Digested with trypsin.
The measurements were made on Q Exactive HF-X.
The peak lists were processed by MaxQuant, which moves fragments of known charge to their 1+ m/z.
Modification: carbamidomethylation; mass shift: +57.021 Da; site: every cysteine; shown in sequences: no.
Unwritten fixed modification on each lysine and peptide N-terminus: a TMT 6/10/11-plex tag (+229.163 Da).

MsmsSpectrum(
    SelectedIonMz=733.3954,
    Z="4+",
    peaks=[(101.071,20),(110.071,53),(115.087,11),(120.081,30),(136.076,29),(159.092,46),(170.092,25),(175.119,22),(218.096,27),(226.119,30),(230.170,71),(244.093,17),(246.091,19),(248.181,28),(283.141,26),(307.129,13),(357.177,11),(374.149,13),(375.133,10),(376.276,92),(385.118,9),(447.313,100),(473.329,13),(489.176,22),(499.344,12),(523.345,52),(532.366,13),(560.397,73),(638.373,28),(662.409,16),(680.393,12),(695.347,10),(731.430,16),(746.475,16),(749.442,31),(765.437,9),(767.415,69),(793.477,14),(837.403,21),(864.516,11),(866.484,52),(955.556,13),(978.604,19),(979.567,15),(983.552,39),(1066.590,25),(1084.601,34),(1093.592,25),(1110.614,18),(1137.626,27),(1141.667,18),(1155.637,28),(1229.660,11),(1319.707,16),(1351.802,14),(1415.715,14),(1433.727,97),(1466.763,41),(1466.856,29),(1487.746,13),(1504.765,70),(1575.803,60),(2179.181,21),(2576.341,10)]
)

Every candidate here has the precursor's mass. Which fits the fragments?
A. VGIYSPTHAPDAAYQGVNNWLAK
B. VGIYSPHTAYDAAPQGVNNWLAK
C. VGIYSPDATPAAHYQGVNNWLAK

Option B. Matched b and y ions stand at 9 for A, 13 for B and 7 for C.

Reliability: 99%
Marked peaks:
  101.071 imm. Q
  110.071 imm. H
  136.076 imm. Y
  159.092 imm. W
  226.119 internal PQ
  230.170 intact tag
  283.141 internal PQG
  376.276 y1
  447.313 y2
  499.344 b3
  560.397 y3
  662.409 b4
  731.430 b5-H2O
  746.475 y4
  749.442 b5
  955.556 a7
  983.552 b7
  1066.590 b8-H2O
  1084.601 b8
  1137.626 b9-H2O
  1155.637 b9
  1415.715 b11-H2O
  1433.727 b11
  1504.765 b12
  1575.803 b13